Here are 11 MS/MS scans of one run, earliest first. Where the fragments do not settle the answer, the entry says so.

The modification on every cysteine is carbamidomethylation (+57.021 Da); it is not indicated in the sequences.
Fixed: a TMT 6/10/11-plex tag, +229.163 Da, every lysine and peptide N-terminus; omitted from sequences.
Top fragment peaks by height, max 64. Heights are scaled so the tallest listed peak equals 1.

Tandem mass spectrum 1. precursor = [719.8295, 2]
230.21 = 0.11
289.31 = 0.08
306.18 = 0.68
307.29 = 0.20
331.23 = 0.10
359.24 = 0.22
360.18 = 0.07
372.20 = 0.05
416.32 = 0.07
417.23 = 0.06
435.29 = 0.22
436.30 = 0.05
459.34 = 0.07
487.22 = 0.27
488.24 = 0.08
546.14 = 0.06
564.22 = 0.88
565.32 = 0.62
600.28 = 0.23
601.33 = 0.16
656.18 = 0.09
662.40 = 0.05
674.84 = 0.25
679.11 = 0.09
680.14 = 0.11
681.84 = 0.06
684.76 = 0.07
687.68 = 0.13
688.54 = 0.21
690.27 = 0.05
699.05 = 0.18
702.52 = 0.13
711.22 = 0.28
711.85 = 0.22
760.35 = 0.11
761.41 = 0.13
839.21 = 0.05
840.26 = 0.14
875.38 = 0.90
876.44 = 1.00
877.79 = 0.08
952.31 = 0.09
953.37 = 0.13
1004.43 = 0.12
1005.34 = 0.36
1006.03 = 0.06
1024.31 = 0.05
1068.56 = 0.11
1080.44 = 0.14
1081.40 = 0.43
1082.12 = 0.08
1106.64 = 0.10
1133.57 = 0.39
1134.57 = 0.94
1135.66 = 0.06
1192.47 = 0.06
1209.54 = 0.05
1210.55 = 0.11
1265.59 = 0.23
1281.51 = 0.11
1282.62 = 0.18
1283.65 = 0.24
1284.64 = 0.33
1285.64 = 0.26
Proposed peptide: EGALCDEQ[Deamidated]MR (firm)
Elemental formula: C54[13C]4H96N15[15N]O22S2; Mass error: +0.9 ppm
Annotation:
306.18 y(2)
331.23 a(1)
359.24 b(1)
360.18 b(1) 13C
416.32 b(2)
435.29 y(3)
436.30 y(3) 13C
459.34 a(3)
487.22 b(3)
488.24 b(3) 13C
546.14 y(4)-H2O
564.22 y(4)
600.28 b(4)
760.35 b(5)
839.21 y(6)
875.38 b(6)
952.31 y(7)
1004.43 b(7)
1080.44 y(9)
1133.57 b(8)

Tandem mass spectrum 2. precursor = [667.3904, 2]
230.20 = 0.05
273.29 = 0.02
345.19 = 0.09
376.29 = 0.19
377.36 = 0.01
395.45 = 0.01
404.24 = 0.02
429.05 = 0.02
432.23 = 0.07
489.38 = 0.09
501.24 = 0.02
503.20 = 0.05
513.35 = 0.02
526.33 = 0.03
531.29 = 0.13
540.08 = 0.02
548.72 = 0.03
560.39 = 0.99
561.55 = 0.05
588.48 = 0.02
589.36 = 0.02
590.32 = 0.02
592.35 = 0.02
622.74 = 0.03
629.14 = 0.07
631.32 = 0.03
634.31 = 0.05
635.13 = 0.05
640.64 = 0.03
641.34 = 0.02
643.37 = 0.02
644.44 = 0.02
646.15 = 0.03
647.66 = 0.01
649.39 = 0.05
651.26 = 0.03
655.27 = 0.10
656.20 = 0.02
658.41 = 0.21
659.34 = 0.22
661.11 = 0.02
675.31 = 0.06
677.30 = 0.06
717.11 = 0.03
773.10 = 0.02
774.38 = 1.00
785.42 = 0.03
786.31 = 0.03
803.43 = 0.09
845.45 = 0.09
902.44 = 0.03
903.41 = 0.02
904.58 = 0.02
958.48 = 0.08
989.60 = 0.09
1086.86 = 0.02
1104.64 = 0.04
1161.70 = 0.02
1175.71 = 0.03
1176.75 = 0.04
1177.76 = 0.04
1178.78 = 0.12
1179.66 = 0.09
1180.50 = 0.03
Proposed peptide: DSVQN[Deamidated]AIK (firm)
Elemental formula: C52[13C]8H102N12[15N]2O19; Mass error: +0.6 ppm
Annotation:
345.19 b(1)
376.29 y(1)
377.36 y(1) 13C
404.24 a(2)
432.23 b(2)
489.38 y(2)
503.20 a(3)
531.29 b(3)
560.39 y(3)
561.55 y(3) 13C
631.32 a(4)
641.34 b(4)-H2O
659.34 b(4)
774.38 b(5)
785.42 y(5)-H2O
803.43 y(5)
845.45 b(6)
958.48 b(7)
989.60 y(7)

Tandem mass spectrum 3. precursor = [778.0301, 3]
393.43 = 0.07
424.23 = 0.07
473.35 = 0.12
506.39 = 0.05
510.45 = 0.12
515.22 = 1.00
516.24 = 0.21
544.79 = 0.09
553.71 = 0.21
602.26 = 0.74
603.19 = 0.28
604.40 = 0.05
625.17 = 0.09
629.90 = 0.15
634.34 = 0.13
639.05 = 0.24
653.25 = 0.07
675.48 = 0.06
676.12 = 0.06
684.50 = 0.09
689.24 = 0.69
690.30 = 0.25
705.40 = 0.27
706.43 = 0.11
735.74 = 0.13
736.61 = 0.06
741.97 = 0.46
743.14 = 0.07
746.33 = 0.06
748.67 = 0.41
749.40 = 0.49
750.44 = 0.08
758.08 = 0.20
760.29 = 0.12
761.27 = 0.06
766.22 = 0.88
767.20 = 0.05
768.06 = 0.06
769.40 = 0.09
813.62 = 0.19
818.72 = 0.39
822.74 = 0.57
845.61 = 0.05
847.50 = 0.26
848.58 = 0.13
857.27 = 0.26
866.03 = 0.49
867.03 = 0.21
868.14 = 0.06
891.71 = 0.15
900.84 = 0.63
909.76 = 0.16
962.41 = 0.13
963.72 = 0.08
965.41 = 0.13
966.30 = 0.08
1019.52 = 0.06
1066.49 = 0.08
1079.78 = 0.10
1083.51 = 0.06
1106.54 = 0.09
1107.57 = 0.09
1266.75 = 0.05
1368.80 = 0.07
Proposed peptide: YLQAAADGSCTFQ[Deamidated]SSPNER (firm)
Elemental formula: C95[13C]4H151N26[15N]O36S; Mass error: +1.9 ppm
Annotation:
424.23 b(6)^2+
506.39 b(2)
510.45 b(8)^2+
515.22 y(4)
516.24 y(4) 13C
544.79 b(9)-H2O^2+
553.71 b(9)^2+
602.26 y(5)
603.19 y(5) 13C
634.34 b(3)
675.48 b(11)-H2O^2+
684.50 b(11)^2+
689.24 y(6)
690.30 y(6) 13C
705.40 b(4)
706.43 b(4) 13C
758.08 b(12)^2+
822.74 b(13)^2+
847.50 b(6)
848.58 b(6) 13C
866.03 b(14)^2+
909.76 b(15)^2+
962.41 b(7)
965.41 y(8)
966.30 y(8) 13C
1019.52 b(8)
1066.49 y(9)
1079.78 b(18)^2+
1106.54 b(9)
1266.75 b(10)

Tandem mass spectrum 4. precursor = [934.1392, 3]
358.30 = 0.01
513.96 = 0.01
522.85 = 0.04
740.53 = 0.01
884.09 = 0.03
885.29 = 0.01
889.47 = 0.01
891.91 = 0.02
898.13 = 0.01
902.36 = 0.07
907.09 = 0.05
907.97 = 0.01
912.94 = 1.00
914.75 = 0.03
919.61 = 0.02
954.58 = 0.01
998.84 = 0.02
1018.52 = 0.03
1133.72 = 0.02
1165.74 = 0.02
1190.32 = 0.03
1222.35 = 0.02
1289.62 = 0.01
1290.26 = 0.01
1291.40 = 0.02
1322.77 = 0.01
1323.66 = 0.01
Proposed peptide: QLGM[Oxidation]ETLPGLEVQDEQQ[Deamidated]ETRPR (speculative); or QLGM[Oxidation]ETLPGLEVQDEQ[Deamidated]QETRPR (speculative); or QLGM[Oxidation]ETLPGLEVQ[Deamidated]DEQQETRPR (speculative)
Positional isomers that this scan does not fully resolve.
Annotation (best match):
522.85 y(8)^2+
1018.52 b(7)
1222.35 y(21)^2+

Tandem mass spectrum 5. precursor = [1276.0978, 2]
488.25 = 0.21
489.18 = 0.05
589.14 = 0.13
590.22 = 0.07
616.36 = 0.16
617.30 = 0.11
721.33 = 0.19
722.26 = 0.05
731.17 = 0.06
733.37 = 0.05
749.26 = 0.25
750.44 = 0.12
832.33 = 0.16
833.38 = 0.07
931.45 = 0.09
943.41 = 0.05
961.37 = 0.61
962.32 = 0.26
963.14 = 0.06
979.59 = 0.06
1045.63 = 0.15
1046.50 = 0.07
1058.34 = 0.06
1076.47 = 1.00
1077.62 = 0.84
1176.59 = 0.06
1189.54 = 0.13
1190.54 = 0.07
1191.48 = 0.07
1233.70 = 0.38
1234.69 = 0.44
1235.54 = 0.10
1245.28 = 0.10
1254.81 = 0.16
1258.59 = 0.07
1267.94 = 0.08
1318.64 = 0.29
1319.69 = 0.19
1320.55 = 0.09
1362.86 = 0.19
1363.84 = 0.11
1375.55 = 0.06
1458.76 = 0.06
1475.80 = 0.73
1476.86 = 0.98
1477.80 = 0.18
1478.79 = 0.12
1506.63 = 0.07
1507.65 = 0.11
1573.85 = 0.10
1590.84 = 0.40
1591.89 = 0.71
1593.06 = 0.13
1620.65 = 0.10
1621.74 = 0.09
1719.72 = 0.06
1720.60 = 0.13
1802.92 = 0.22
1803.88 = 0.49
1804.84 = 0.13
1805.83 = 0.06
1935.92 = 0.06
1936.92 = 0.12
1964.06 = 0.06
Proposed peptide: EETCPDDIEGMNVSQ[Deamidated]GIVTAR (good)
Elemental formula: C101[13C]4H172N27[15N]O41S2; Mass error: +1.2 ppm
Annotation:
488.25 b(2)
489.18 b(2) 13C
589.14 y(11)^2+ or b(3)
616.36 y(6)
721.33 a(4)
749.26 b(4)
750.44 b(4) 13C
832.33 y(8)
833.38 y(8) 13C
931.45 y(9)
943.41 b(6)-H2O
961.37 b(6)
962.32 b(6) 13C
1045.63 y(10)
1046.50 y(10) 13C
1058.34 b(7)-H2O
1076.47 b(7)
1077.62 b(7) 13C
1176.59 y(11)
1189.54 b(8)
1190.54 b(8) 13C
1233.70 y(12)
1318.64 b(9)
1319.69 b(9) 13C
1362.86 y(13)
1363.84 y(13) 13C
1375.55 b(10)
1458.76 y(14)-NH3
1475.80 y(14)
1506.63 b(11)
1573.85 y(15)-NH3
1590.84 y(15)
1620.65 b(12)
1621.74 b(12) 13C
1719.72 b(13)
1802.92 y(17)
1935.92 b(15)

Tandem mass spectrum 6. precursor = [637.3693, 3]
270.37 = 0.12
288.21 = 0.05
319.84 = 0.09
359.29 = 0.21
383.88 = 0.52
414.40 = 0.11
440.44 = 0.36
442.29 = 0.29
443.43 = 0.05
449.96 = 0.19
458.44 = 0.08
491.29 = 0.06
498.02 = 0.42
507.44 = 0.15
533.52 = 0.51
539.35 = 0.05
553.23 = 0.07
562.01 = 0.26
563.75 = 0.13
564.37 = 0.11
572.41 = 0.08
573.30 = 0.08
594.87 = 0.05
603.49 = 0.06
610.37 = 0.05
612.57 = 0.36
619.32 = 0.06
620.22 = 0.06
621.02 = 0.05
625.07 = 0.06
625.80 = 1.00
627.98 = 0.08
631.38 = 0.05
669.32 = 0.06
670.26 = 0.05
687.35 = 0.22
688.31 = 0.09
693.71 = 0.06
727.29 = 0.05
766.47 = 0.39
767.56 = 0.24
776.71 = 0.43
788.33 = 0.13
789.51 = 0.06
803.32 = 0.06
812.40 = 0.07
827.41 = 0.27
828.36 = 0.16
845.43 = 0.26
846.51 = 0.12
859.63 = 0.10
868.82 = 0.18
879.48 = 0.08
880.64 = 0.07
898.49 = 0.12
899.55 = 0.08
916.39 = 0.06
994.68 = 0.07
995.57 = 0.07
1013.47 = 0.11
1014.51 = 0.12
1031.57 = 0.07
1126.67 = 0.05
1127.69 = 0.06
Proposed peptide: VLPVQIDAGTNN[Deamidated]VALR (fair); or VLPVQIDAGTN[Deamidated]NVALR (speculative)
Positional isomers that this scan does not fully resolve.
Annotation (best match):
288.21 y(2)
319.84 b(4)^2+
359.29 y(3)
383.88 b(5)^2+
414.40 a(2) or y(8)-H2O^2+
440.44 b(6)^2+
442.29 b(2)
443.43 b(2) 13C
449.96 y(9)-H2O^2+
498.02 b(7)^2+
507.44 y(10)-H2O^2+
533.52 b(8)^2+
539.35 b(3)
562.01 b(9)^2+
563.75 y(11)-H2O^2+
603.49 b(10)-H2O^2+
612.57 b(10)^2+
687.35 y(6)
688.31 y(6) 13C
766.47 b(5)
767.56 b(5) 13C
776.71 b(13)^2+
788.33 y(7)
789.51 y(7) 13C
827.41 y(8)-H2O
828.36 y(8)-H2O 13C
845.43 y(8)
846.51 y(8) 13C
859.63 b(15)-H2O^2+
868.82 b(15)^2+
879.48 b(6)
898.49 y(9)-H2O
899.55 y(9)-H2O 13C
916.39 y(9)
994.68 b(7)
1013.47 y(10)-H2O
1014.51 y(10)-NH3
1031.57 y(10)

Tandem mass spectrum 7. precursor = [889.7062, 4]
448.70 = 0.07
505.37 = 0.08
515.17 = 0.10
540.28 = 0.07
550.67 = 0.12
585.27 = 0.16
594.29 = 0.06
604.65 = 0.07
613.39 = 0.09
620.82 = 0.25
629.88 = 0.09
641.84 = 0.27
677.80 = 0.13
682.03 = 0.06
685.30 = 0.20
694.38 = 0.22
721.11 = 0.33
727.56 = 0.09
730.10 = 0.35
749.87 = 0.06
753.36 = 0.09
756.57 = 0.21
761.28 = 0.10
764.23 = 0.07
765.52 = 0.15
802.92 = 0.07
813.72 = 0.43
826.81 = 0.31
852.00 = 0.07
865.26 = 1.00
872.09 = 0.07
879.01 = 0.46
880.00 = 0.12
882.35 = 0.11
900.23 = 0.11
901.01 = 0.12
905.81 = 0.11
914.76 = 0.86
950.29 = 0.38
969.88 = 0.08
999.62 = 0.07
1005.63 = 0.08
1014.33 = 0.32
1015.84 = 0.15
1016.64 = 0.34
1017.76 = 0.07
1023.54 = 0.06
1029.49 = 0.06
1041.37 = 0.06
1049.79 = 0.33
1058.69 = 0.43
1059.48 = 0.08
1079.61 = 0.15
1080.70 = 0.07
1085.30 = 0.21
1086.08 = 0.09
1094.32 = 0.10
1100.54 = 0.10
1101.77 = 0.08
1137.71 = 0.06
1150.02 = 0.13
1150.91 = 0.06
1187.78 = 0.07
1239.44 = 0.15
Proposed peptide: no reliable match

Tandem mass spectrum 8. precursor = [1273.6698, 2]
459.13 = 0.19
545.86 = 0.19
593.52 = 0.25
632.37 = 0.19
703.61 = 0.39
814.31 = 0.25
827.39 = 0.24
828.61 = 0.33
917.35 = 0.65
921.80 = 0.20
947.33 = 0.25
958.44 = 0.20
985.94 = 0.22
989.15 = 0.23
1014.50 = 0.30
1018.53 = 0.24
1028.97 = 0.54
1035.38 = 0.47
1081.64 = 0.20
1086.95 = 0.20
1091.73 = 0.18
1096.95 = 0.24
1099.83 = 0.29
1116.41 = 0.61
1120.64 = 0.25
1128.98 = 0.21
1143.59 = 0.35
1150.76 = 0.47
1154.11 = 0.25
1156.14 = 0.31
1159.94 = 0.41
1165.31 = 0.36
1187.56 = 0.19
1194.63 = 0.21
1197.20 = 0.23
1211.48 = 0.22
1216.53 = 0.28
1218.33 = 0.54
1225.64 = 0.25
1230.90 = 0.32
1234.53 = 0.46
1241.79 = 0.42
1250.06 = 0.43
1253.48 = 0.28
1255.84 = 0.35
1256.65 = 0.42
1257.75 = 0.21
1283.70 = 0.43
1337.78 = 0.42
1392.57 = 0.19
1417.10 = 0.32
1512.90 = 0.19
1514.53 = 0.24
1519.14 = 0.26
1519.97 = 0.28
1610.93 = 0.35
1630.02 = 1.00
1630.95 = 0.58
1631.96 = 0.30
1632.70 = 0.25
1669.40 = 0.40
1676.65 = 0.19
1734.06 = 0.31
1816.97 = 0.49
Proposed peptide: EQ[Deamidated]GSVGEPLYLDVLAALSQNGR (tentative)
Annotation:
632.37 b(4)
917.35 b(7)
958.44 y(18)^2+
1014.50 b(8)
1143.59 y(11)
1256.65 y(12)
1257.75 y(12) 13C
1630.02 y(15)
1630.95 y(15) 13C

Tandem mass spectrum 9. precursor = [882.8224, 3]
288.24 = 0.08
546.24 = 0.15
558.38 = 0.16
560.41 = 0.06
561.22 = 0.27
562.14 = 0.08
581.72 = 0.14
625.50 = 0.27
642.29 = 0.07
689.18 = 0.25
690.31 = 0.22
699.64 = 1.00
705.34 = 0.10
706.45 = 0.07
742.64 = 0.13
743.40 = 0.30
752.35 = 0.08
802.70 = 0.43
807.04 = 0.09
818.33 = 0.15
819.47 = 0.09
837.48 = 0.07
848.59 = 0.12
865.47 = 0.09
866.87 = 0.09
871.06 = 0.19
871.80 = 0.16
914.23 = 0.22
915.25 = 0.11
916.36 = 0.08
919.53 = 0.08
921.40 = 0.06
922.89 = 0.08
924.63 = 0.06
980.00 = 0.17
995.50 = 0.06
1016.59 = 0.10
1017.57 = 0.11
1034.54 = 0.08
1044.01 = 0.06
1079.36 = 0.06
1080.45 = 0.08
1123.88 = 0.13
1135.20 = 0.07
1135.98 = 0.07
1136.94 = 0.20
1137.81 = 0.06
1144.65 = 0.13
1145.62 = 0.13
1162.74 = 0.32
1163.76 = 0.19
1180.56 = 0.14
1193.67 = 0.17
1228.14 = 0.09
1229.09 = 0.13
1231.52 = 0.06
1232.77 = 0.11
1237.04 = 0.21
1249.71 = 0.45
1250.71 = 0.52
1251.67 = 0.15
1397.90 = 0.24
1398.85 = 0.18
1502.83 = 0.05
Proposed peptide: NTIFLTN[Deamidated]GASPGVQTILQCLIR (good)
Elemental formula: C114[13C]4H197N30[15N]O35S; Mass error: +1.5 ppm
Annotation:
288.24 y(2)
558.38 b(3)
561.22 y(4)
562.14 y(4) 13C
625.50 b(10)^2+
689.18 y(5)
699.64 y(12)^2+
705.34 b(4)
743.40 y(13)^2+
752.35 b(13)^2+
802.70 y(6)
807.04 y(15)^2+ or b(14)-H2O^2+
866.87 b(15)^2+
914.23 b(16)-H2O^2+
919.53 b(6)
922.89 b(16)^2+
980.00 b(17)^2+
1016.59 y(8)
1017.57 b(7)-NH3
1034.54 b(7)
1044.01 b(18)^2+
1123.88 b(19)^2+
1144.65 y(9)
1145.62 b(9)-NH3
1162.74 b(9)
1163.76 b(9) 13C
1180.56 b(20)^2+
1237.04 b(21)^2+
1249.71 b(10)
1397.90 y(12)
1398.85 y(12) 13C
1502.83 b(13)

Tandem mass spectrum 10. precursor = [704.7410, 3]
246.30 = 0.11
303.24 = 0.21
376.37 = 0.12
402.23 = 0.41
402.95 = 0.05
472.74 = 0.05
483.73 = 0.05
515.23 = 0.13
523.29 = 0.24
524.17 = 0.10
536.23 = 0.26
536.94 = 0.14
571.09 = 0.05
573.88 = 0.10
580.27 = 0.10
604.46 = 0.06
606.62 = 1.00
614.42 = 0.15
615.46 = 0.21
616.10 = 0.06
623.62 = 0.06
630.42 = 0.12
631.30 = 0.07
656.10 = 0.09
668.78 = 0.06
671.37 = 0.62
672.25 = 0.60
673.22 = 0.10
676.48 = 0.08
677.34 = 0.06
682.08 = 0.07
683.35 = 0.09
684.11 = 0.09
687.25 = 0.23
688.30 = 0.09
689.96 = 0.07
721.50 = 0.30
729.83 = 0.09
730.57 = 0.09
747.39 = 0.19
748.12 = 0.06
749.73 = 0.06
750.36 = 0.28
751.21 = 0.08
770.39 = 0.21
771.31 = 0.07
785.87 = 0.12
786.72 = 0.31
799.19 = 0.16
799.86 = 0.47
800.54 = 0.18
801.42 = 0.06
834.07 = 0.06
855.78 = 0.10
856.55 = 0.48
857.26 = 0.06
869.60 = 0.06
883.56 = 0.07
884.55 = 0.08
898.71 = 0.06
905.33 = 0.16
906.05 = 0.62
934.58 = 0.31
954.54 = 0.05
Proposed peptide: MN[Deamidated]TVAPNLSALVGVLVGAR (good)
Elemental formula: C90[13C]4H163N24[15N]O27S; Mass error: +1.7 ppm
Annotation:
303.24 y(3)
402.23 y(4)
515.23 y(5)
580.27 b(9)^2+
606.62 b(10)-H2O^2+
614.42 y(6)
615.46 b(10)^2+
671.37 y(7)
676.48 b(4)
683.35 y(14)^2+
721.50 b(12)^2+
747.39 b(5)
750.36 b(13)^2+
770.39 y(8)
771.31 y(8) 13C
799.86 b(14)^2+
883.56 y(9)
954.54 y(10)

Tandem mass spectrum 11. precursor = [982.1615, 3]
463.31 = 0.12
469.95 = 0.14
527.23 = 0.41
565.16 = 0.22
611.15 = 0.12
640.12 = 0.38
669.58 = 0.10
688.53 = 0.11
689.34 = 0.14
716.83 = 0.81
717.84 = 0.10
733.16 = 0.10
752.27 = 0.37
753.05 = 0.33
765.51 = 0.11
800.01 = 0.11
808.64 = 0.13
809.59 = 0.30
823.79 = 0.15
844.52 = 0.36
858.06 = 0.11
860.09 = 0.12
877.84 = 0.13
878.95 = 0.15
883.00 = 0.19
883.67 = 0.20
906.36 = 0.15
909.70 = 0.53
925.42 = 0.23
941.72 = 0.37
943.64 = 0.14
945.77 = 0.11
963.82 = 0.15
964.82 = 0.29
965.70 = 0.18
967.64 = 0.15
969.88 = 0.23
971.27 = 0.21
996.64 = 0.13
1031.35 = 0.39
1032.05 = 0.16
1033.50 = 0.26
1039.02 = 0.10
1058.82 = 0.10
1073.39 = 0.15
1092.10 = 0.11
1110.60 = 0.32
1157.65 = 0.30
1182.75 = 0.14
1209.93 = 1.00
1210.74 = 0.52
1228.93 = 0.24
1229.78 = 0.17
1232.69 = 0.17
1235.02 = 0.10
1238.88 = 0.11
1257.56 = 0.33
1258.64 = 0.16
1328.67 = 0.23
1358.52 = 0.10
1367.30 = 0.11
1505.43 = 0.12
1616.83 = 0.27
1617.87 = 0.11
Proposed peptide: VN[Deamidated]GNQSIEGVFGAIAFNLDQLGNHAE (fair); or VNGN[Deamidated]QSIEGVFGAIAFNLDQLGNHAE (speculative); or VNGNQ[Deamidated]SIEGVFGAIAFNLDQLGNHAE (speculative)
Positional isomers that this scan does not fully resolve.
Annotation (best match):
527.23 y(5)
640.12 y(6)
752.27 b(13)^2+
800.01 b(14)-H2O^2+
844.52 b(15)^2+
925.42 b(7)-H2O
943.64 b(7)
996.64 y(9)
1031.35 b(18)^2+
1110.60 y(10)
1209.93 b(21)^2+
1257.56 y(11)
1258.64 y(11) 13C
1328.67 y(12)
1616.83 b(14)
1617.87 b(14) 13C

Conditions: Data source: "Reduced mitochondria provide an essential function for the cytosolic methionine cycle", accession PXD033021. Sample from Paratrimastix pyriformis. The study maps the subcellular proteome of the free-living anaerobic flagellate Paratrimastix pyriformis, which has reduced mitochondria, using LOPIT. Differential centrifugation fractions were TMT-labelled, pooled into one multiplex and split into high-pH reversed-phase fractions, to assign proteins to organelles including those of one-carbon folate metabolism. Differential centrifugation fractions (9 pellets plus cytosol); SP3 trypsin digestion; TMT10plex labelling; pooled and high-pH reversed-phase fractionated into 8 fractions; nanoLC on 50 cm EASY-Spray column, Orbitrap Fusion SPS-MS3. Conditions of this sample: material: cells; tmt channels: differential centrifugation subcellular fractions (LOPIT). Digestion: trypsin. Fragmentation was carried out by CID, with Orbitrap Fusion as the instrument. The fragment scans are low resolution (about ±0.5 m/z).